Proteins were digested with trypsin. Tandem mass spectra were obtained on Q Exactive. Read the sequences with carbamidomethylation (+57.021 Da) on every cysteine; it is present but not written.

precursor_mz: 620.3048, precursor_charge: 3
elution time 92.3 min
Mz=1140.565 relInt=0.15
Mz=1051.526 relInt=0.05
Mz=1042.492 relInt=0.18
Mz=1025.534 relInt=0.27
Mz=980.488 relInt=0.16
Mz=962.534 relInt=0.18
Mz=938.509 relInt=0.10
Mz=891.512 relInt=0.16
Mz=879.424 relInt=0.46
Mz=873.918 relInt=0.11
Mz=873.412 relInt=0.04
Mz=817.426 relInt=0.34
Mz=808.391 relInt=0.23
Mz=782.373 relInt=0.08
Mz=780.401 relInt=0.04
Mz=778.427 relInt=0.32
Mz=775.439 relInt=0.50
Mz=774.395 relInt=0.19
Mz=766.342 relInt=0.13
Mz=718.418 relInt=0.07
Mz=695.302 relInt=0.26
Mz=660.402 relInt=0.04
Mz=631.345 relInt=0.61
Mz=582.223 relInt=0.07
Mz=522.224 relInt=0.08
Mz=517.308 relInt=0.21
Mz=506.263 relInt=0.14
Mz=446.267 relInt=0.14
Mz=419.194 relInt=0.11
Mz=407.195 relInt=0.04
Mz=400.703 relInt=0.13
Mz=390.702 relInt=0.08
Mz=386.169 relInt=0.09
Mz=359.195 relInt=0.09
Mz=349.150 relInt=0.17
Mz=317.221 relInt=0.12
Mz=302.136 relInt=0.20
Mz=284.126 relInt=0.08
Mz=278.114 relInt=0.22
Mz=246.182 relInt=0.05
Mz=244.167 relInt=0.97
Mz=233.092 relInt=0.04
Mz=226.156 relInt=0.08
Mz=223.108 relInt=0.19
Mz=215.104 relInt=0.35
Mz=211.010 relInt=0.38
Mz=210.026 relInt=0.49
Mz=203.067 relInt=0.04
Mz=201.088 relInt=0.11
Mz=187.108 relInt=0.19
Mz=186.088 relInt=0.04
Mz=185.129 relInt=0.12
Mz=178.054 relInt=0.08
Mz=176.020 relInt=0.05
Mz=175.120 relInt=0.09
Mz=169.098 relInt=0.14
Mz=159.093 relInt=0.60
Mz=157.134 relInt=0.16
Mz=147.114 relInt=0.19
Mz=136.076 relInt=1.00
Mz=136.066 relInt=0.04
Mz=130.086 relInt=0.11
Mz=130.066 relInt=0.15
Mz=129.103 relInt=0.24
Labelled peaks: y_1-H2O+ 129.103, y_1-NH3+ 130.086, imm. Y 136.076, y_1+ 147.114, a_2+ 157.134, imm. W 159.093, b_2+ 185.129, internal NA 186.088, internal AE 201.088, y_2+ 246.182, y_3+ 317.221, internal NAEA 386.169, y_7-NH3++ 400.703, y_4+ 446.267, y_5+ 517.308, y_6+ 631.345, b_6+ 695.302, b_7+ 808.391, y_7+ 817.426, y_15++ 873.412, b_8+ 879.424, y_8+ 980.488, b_9+ 1042.492, y_9+ 1051.526
Candidates: {"LAEEHDLAYWNAEAVK": "99%"}
PTMs: none; Explained intensity: 45%; Bond coverage: 12 of 15; Order not fixed by the main ion series: E3-D6